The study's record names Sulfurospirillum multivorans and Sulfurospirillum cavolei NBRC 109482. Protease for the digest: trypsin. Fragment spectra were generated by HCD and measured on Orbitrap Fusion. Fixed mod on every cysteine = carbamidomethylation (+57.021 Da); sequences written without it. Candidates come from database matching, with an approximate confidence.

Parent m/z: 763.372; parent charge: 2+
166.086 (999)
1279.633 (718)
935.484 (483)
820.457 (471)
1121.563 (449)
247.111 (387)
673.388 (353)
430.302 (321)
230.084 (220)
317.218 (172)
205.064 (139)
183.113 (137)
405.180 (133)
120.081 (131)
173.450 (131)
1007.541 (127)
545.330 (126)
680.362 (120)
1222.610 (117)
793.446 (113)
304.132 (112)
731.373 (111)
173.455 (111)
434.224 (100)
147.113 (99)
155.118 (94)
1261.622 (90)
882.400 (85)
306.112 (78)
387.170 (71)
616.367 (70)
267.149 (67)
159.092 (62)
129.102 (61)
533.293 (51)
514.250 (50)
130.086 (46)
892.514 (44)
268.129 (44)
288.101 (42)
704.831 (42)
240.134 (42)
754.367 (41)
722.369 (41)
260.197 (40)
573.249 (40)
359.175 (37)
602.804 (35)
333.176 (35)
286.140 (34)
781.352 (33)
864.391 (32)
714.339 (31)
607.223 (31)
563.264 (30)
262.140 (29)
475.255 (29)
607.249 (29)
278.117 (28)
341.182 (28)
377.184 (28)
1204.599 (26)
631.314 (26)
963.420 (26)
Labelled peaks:
* 147.113 = y1 +K
* 260.197 = y2 +L
* 317.218 = y3 +G
* 430.302 = y4 +L
* 545.330 = y5 +D
* 616.367 = y6 +A
* 673.388 = y7 +G
* 820.457 = y8 +F
* 935.484 = y9 +D
* 1121.563 = y10 +W
* 1222.610 = y11 +T
* 1279.633 = y12 +G
* 247.111 = b2 +VM[Oxidation]
* 304.132 = b3 +G
* 405.180 = b4 +T
* 129.102 = y1-H2O
* 130.086 = y1-NH3
* 1204.599 = y11-H2O
* 602.804 = y11-H2O²⁺
* 1261.622 = y12-H2O
* 631.314 = y12-H2O²⁺
* 704.831 = y13-H2O²⁺
* 183.113 = b2-CH4SO
* 240.134 = b3-CH4SO
* 341.182 = b4-CH4SO
* 387.170 = b4-H2O
* 573.249 = b5-H2O
* 377.184 = a4
* 731.373 = precursor-CH4SO²⁺
* 754.367 = precursor-H2O²⁺
* 205.064 = M[Oxidation]G internal
* 286.140 = DLG internal
* 288.101 = M[Oxidation]GT-H2O internal
* 306.112 = M[Oxidation]GT internal
* 120.081 = immonium F
* 159.092 = immonium W
ID: VM[Oxidation]GTWDFGADLGLK
Estimated confidence: very high, 99%
Elemental formula: C69H104N16O21S; Bonds covered: 12 of 13; Protein: Aldehyde oxidoreductase (SMUL_2101, A0AA86AMD8); Observed mass: 1524.729 Da; Residues the ladder does not order: V1-M2
Likely interfering peptide: FFDKNETPSTIDVIFVTADK, charge 3, m/z 763.06; its peaks: y2 262.140, y3 333.176, y4 434.224, y5 533.293, y6 680.362, b6 781.352, y7 793.446, b7 882.400, y8 892.514, y9 1007.541